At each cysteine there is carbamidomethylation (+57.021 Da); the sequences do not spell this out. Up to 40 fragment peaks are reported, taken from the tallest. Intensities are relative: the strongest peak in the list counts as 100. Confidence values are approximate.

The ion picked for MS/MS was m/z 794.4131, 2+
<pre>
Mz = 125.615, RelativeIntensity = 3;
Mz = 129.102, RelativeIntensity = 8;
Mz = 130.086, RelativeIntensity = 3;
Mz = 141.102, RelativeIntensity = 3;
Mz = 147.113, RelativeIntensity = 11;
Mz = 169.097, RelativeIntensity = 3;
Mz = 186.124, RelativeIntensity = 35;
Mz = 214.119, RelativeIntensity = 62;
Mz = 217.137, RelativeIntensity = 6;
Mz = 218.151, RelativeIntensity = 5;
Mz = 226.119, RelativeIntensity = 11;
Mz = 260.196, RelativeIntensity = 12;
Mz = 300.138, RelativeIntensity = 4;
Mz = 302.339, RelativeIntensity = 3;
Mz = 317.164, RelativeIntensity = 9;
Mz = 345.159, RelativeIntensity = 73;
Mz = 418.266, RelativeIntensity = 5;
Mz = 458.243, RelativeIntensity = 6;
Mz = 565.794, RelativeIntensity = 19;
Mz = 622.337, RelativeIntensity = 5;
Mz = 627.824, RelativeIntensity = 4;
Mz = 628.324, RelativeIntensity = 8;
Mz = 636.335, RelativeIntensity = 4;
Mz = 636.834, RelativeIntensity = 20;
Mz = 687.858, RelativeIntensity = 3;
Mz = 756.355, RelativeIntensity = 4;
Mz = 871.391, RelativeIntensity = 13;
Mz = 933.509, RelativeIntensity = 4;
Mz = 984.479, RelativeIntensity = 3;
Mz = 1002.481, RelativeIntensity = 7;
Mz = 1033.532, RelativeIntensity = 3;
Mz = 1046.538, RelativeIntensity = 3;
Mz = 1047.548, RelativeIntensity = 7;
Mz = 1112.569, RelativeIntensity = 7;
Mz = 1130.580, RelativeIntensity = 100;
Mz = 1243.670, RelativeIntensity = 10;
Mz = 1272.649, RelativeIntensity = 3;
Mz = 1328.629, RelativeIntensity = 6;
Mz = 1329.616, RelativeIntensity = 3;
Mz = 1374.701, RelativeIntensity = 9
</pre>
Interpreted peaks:
129.102 → y1-H2O
130.086 → y1-NH3
141.102 → internal-PA-CO
147.113 → y1
169.097 → internal-PA
186.124 → a2
214.119 → b2
260.196 → y2
317.164 → a3
345.159 → b3
458.243 → b4
565.794 → y11^2
622.337 → y12^2
687.858 → y13^2
1033.532 → y10
1112.569 → y11-H2O
1130.580 → y11
1243.670 → y12
1328.629 → b13
1374.701 → y13
Putative IDs:
1. NVMIPATTGRGDDLK, highly likely, 90%
Modifications: none | Molecular formula: C66H114N20O23S | Theoretical neutral mass: 1586.8086 Da | Matched intensity: 76% | Bonds covered: 6 of 14 | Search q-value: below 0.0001 | Order taken from the database: N1-V2, A6-D13

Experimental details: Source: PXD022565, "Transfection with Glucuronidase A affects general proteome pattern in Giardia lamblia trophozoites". This sample is of Giardia duodenalis assemblage B origin. Sample conditions: strain: WBC6; material: trophozoites; genotype: wild type (untransfected); medium: modified TYI-S-33. Digested with trypsin. Which instrument and fragmentation? Q Exactive HF and HCD.